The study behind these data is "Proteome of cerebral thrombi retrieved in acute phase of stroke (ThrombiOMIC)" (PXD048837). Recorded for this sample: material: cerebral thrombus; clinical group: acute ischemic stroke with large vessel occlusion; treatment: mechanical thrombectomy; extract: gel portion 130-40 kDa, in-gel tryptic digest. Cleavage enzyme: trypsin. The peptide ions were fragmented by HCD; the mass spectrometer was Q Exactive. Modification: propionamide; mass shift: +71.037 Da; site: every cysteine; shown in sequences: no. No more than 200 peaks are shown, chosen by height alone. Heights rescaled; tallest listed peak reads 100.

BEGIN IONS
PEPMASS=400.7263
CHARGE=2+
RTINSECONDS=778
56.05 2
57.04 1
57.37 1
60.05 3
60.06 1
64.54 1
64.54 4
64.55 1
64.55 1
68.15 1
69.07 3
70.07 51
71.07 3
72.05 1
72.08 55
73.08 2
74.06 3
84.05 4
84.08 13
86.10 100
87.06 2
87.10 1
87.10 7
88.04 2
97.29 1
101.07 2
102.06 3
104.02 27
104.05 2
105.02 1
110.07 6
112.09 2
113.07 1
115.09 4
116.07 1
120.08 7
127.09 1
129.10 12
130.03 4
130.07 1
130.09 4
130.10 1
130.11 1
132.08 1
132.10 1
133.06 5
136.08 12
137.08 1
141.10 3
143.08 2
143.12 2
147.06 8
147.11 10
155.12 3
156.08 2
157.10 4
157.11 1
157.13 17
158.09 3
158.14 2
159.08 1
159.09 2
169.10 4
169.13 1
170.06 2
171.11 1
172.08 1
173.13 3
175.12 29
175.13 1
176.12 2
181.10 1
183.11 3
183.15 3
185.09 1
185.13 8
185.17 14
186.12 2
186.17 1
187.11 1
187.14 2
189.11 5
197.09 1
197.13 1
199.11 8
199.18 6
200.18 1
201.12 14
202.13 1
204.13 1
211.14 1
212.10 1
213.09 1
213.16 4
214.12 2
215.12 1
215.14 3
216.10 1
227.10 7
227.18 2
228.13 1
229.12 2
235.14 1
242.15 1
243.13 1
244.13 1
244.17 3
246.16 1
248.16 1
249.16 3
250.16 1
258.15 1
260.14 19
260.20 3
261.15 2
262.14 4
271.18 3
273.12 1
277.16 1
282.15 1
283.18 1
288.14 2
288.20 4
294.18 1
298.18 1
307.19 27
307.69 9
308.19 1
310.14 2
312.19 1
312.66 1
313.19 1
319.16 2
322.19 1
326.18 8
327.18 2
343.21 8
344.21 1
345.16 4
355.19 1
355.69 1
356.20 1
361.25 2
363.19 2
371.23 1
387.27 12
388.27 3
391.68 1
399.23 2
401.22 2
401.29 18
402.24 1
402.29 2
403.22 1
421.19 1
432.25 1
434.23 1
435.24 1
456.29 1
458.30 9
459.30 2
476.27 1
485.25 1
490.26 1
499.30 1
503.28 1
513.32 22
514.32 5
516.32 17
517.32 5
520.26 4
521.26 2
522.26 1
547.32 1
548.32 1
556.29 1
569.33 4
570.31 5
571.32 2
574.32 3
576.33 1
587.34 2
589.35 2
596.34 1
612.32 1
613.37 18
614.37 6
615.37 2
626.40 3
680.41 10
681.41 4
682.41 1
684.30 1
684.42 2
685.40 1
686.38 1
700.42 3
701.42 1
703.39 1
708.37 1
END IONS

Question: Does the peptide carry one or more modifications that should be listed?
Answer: None.

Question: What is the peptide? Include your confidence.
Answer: CLGIPAR
Confidence in the match: probable
Competing matches: none in contention

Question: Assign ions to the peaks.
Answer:
* 70.07 = P immonium
* 71.07 = P immonium 13C
* 86.10 = L/I immonium
* 87.10 = L/I immonium 13C
* 112.09 = R-NH3 immonium
* 147.06 = a_1
* 157.11 = y_1-H2O
* 158.09 = y_1-NH3
* 175.12 = y_1
* 176.12 = y_1 13C
* 246.16 = y_2
* 260.14 = a_2
* 261.15 = a_2 13C
* 288.14 = b_2
* 326.18 = y_3-NH3
* 343.21 = y_3
* 344.21 = y_3 13C
* 345.16 = b_3
* 456.29 = y_4
* 513.32 = y_5
* 514.32 = y_5 13C
* 626.40 = y_6
Probably co-isolated: VLEPTLK (2+, m/z 400.25): y_1 147.11, b_2 213.16, y_2 260.20, y_3 361.25, y_4 458.30, y_5 587.34, y_6 700.42